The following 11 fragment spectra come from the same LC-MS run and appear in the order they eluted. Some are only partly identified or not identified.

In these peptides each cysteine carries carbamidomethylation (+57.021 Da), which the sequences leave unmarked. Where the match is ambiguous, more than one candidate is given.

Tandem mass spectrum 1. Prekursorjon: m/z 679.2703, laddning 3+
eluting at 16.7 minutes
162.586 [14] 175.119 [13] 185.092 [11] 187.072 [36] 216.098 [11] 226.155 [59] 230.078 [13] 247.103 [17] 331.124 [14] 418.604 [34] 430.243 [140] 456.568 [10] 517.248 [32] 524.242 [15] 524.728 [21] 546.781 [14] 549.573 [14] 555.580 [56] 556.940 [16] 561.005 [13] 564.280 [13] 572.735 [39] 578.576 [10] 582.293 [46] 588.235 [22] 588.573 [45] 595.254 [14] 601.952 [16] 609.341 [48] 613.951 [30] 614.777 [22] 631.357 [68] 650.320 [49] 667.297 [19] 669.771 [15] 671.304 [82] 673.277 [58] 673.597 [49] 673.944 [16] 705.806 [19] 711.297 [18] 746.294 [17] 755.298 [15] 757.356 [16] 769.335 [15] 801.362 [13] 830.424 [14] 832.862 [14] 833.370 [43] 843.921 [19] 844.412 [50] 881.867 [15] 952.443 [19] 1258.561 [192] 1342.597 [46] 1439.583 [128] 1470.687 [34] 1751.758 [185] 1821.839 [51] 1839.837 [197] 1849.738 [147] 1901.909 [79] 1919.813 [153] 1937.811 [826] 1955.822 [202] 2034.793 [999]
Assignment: ADSPKT[+79.9663]PDRSGCSS[+79.9663]PASR
Confidence: 50%
Other contenders: ADS[+79.9663]PKTPDRSGCSS[+79.9663]PASR (20%); ADSPKT[+79.9663]PDRSGCS[+79.9663]SPASR (5%); something else (25%)
Positional isomers that this scan does not fully resolve.
Interpreted peaks, taking the likeliest candidate: 175.119 is y1; 430.243 is y4; 572.735 is y10++; 881.867 is y15++; 1849.738 is y16; 187.072 is b2; 524.728 is b9++; 1439.583 is b13; 1258.561 is y12-H3PO4; 669.771 is y12-H2O++; 832.862 is y15-H3PO4++; 1751.758 is y16-H3PO4; 582.293 is b6-H3PO4; 588.235 is b11-NH3++; 671.304 is b13-H3PO4++; 673.277 is p-H2O+++; 673.597 is p-NH3+++

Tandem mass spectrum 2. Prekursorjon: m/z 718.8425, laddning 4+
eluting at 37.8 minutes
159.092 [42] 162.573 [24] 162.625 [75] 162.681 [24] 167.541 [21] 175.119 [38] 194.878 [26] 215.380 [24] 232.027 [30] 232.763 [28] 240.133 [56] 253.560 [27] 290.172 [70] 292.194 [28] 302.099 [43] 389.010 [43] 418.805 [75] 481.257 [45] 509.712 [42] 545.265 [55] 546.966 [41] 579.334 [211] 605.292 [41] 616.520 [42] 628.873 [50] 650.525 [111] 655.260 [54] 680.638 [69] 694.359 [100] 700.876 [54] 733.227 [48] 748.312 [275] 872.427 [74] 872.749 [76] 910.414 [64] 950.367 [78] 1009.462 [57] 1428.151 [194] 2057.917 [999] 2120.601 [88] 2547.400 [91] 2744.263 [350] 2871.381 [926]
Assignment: KEGVELQHLDDRQEADEGEDGPLHR
Confidence: 60%
Other contenders: something else (40%)
Interpreted peaks: 175.119 is y1; 579.334 is y5; 290.172 is y5++; 694.359 is y6; 1009.462 is y9; 2744.263 is y24; 240.133 is b2-H2O

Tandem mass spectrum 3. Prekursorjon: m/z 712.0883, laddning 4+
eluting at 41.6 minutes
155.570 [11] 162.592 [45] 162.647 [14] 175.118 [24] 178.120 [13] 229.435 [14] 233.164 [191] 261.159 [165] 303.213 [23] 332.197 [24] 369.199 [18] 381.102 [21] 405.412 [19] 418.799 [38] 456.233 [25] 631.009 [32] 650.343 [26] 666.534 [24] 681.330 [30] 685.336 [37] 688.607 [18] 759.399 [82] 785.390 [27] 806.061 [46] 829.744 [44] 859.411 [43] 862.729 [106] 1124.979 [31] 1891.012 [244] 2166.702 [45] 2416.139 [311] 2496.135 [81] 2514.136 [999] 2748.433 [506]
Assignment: IFAPNTDQM[+15.9949]HVVDHLKGS[+79.9663]PTEEKR
Confidence: 90%
Modifications: oxidation on M9 and phosphorylation on S18
Error: -0.9 ppm
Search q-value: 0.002
Residues whose order the peaks leave open: I1-F2, P4-V12, H14-S18, P19-E22
Interpreted peaks: 175.118 is y1; 303.213 is y2; 759.399 is y6; 681.330 is y11++; 2514.136 is y21; 261.159 is b2; 332.197 is b3; 685.336 is b12++; 2496.135 is y21-H2O; 233.164 is a2

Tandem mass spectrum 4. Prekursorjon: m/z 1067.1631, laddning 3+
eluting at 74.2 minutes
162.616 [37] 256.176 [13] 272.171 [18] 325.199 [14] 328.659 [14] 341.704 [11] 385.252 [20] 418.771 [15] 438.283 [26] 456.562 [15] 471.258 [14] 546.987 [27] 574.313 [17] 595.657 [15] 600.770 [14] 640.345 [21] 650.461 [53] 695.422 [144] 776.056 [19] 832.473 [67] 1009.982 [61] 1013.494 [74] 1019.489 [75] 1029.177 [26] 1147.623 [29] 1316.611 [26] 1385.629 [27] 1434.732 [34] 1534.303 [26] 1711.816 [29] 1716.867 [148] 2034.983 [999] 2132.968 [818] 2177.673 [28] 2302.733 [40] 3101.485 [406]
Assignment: KINDLEGGQM[+15.9949]DVS[+79.9663]PGQTADESVHPVNIPR
Confidence: 90%
Modifications: oxidation on M10 and phosphorylation on S13
Error: +0.7 ppm
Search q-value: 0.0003
Residues whose order the peaks leave open: K1-D4, L5-V12, P14-Q16, T17-D19, E20-V22, P24-N26, P28-R29
Interpreted peaks: 272.171 is y2; 385.252 is y3; 695.422 is y6; 832.473 is y7; 1147.623 is y10; 574.313 is y10++; 1434.732 is y13; 1716.867 is y16; 471.258 is b4; 1316.611 is b12; 600.770 is b11-NH3++; 1385.629 is b13-H3PO4

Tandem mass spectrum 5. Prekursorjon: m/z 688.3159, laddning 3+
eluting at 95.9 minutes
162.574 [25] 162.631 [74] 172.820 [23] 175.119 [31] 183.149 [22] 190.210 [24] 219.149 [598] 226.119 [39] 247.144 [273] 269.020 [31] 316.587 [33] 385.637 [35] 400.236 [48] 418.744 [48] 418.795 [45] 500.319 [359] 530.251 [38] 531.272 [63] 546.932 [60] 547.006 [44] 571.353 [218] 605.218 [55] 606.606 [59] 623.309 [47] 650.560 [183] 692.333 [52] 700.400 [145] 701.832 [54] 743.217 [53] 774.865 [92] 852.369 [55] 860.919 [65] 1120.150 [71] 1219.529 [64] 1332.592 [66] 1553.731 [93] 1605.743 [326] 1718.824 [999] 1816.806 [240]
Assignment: FVLGFS[+79.9663]SDESDVEAPQKK
Confidence: 45%
Other contenders: FVLGFSS[+79.9663]DESDVEAPQKK (25%); FVLGFSSDES[+79.9663]DVEAPQKK (20%)
Positional isomers that this scan does not fully resolve.
Interpreted peaks, taking the likeliest candidate: 500.319 is y4; 571.353 is y5; 700.400 is y6; 400.236 is y7++; 623.309 is y11++; 852.369 is y15++; 1816.806 is y16; 247.144 is b2; 774.865 is y14-H3PO4++; 1605.743 is y15-H3PO4; 1718.824 is y16-H3PO4; 219.149 is a2; 226.119 is internal-PQ

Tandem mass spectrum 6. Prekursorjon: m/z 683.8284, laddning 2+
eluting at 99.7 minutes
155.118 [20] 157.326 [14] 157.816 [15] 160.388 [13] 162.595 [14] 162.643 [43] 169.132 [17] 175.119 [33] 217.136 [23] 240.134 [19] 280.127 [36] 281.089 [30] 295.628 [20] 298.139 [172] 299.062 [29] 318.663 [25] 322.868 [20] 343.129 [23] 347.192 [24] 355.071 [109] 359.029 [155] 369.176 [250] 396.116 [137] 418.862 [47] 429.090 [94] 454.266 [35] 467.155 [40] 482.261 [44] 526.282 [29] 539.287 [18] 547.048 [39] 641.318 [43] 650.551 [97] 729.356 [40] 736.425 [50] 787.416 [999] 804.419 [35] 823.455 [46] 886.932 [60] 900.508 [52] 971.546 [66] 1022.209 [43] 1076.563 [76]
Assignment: S[+79.9663]LDAIPETIAEK
Confidence: 90%
Modifications: phosphorylation on S1
Error: -0.5 ppm
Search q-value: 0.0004
Residues whose order the peaks leave open: S1-L2, P6-I9, A10-K12
Interpreted peaks: 347.192 is y3; 787.416 is y7; 900.508 is y8; 971.546 is y9; 281.089 is b2; 396.116 is b3; 467.155 is b4; 298.139 is b3-H3PO4; 369.176 is b4-H3PO4; 482.261 is b5-H3PO4; 641.318 is internal-PETIAE

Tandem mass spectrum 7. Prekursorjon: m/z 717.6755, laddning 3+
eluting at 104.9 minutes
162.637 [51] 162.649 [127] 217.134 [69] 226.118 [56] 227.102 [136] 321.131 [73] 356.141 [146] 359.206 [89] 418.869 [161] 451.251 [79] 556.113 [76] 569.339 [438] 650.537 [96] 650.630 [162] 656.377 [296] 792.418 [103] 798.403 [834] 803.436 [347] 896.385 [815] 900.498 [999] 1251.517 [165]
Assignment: RLSIS[+79.9663]SGDPEEPFSPLSPR
Confidence: 30%
Other contenders: RLSISS[+79.9663]GDPEEPFSPLSPR (30%); RLS[+79.9663]ISSGDPEEPFSPLSPR (30%)
Positional isomers that this scan does not fully resolve.
Interpreted peaks, taking the likeliest candidate: 359.206 is y3; 569.339 is y5; 656.377 is y6; 803.436 is y7; 900.498 is y8; 896.385 is b8; 1251.517 is b11; 798.403 is b8-H3PO4; 227.102 is internal-PE

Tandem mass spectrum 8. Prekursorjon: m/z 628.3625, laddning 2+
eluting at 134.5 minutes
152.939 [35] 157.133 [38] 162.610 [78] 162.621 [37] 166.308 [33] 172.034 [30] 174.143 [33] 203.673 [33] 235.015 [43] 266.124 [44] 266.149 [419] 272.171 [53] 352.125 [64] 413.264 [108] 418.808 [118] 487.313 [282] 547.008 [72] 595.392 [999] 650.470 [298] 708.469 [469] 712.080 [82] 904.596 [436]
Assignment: AIS[+79.9663]PVIPIIPR
Confidence: 99%
Modifications: phosphorylation on S3
Error: +0.3 ppm
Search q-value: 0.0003
Residues whose order the peaks leave open: A1-S3, P4-V5, P7-I9, P10-R11
Interpreted peaks: 272.171 is y2; 595.392 is y5; 708.469 is y6; 904.596 is y8; 352.125 is b3; 487.313 is y9-H3PO4++; 157.133 is a2

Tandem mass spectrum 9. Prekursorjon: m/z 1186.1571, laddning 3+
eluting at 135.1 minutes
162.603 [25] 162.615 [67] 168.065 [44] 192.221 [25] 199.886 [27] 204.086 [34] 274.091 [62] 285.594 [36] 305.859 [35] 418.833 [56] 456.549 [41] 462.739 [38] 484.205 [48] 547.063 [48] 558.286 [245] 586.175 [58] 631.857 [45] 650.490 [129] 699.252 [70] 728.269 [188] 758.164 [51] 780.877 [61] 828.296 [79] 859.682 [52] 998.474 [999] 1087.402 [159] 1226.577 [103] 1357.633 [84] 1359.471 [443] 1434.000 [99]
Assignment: [+42.0106]-MDCHIEECNQPQEEEDIMDIPLDDPEANK
Confidence: 90%
Modifications: acetylation on the N-terminus
Error: +2.0 ppm
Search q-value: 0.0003
Residues whose order the peaks leave open: M1-H4, E7-Q10, P11-I17, D19-I20, P21-D24, P25-K29
Interpreted peaks: 558.286 is y5; 998.474 is y9; 1226.577 is y11; 1357.633 is y12; 586.175 is b4; 699.252 is b5; 828.296 is b6; 1359.471 is b10; 484.205 is internal-PQEE; 728.269 is internal-PQEEED

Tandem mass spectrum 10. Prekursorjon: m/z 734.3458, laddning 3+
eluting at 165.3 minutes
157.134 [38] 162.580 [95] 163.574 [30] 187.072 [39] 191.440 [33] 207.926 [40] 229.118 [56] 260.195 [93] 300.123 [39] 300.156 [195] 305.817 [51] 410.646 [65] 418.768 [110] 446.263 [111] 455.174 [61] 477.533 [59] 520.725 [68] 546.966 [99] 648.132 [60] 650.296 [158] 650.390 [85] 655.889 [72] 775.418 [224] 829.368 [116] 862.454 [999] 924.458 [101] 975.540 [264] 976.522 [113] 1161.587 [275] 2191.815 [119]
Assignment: QLSEGS[+79.9663]SSALDALSDTLADIK
Confidence: 25%
Other contenders: QLSEGSS[+79.9663]SALDALSDTLADIK (25%); QLSEGSSS[+79.9663]ALDALSDTLADIK (20%); QLS[+79.9663]EGSSSALDALSDTLADIK (20%)
Positional isomers that this scan does not fully resolve.
Interpreted peaks, taking the likeliest candidate: 260.195 is y2; 446.263 is y4; 775.418 is y7; 862.454 is y8; 975.540 is y9; 1161.587 is y11; 829.368 is b9-H3PO4; 187.072 is internal-EG; 229.118 is internal-LD; 300.156 is internal-ALD

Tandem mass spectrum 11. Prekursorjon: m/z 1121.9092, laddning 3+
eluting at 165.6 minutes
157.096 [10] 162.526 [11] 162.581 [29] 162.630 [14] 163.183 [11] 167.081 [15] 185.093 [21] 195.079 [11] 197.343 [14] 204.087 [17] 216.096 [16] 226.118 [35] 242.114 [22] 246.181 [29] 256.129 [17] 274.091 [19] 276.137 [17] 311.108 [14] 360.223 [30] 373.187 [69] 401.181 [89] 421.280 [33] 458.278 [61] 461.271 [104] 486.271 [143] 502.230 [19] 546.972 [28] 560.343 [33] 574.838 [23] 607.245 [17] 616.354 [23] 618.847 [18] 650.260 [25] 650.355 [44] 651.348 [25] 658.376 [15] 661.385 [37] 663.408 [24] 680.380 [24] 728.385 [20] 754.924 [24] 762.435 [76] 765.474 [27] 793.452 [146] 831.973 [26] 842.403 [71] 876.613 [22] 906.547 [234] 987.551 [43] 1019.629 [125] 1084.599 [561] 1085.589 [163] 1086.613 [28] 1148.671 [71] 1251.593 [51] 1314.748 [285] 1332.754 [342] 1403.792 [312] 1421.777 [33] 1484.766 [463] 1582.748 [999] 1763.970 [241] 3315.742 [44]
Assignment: LPQFPPLILETTASATTPSFS[+79.9663]PPQTTVTNVK
Confidence: 98%
Modifications: phosphorylation on S21
Error: +0.2 ppm
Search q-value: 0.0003
Residues whose order the peaks leave open: L1-F4, T11-T16, P18-F20, P23-Q24, V30-K31
Interpreted peaks: 246.181 is y2; 360.223 is y3; 461.271 is y4; 560.343 is y5; 661.385 is y6; 762.435 is y7; 987.551 is y9; 1084.599 is y10; 1251.593 is y11; 1582.748 is y14; 842.403 is y15++; 486.271 is b4; 680.380 is b6; 793.452 is b7; 906.547 is b8; 1019.629 is b9; 1148.671 is b10; 1484.766 is y14-H3PO4; 1332.754 is b12-H2O; 1403.792 is b13-H2O; 1763.970 is b17-H2O; 458.278 is a4; 157.096 is internal-PS-CO; 167.081 is internal-PS-H2O; 185.093 is internal-PS; 216.096 is internal-TN; 226.118 is internal-PQ; 276.137 is internal-QF; 373.187 is internal-PQF; 421.280 is internal-PPLI; 663.408 is internal-PPLILE

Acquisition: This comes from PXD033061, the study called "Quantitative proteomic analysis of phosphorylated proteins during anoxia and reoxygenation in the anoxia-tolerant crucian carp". The biological source of the sample is Carassius carassius. Recorded for this sample: material: brain; extract: phosphopeptides (TiO2 enrichment). Protein digestion was performed with trypsin. Measurements were performed with Q Exactive as the instrument.